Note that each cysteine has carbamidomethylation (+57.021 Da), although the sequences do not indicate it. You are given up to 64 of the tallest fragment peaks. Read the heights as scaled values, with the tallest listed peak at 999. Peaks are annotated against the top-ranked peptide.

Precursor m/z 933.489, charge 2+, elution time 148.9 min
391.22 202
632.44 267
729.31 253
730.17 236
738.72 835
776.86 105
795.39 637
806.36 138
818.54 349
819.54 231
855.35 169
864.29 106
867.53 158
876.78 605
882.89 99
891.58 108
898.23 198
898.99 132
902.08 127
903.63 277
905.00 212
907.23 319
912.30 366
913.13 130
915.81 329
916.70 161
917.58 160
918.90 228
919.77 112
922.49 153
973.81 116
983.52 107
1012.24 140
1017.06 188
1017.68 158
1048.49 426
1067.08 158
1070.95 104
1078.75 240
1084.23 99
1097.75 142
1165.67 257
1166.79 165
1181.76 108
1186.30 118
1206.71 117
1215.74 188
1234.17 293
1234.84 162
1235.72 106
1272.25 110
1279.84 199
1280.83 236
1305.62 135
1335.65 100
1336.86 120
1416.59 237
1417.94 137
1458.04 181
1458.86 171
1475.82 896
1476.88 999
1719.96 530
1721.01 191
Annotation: 391.22: b3; 632.44: y6; 738.72: y14++; 795.39: y15++; 818.54: y8; 819.54: y8 isotope; 876.78: y16++; 1048.49: b9; 1078.75: y10; 1165.67: y11; 1166.79: y11 isotope; 1206.71: a11; 1279.84: y12; 1335.65: b12; 1475.82: y14; 1476.88: y14 isotope; 1719.96: b16; 1721.01: b16 isotope
Rank 1: [Carbamyl]-AYLPVNSFLGETVDGIK
Probability: 0.90
Modifications: carbamylation on the N-terminus | Calculated mass: 1864.9571 Da | Backbone bonds with an ion: 10 of 16 | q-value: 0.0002 | Taxon: Bacillus subtilis | Order not shown by the fragments: P4-V5, F8-L9, G10-E11, V13-I16

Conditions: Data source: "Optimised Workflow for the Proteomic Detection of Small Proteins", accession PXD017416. The biological material was derived from Bacillus subtilis subsp. subtilis str. 168. Sample details: strain: 168 trp+; material: cells; extract: Lys-C digest; method: LTQ Orbitrap Elite, CID. Fragmentation by CID. Low-resolution MS/MS; allow 0.5 m/z on fragment masses.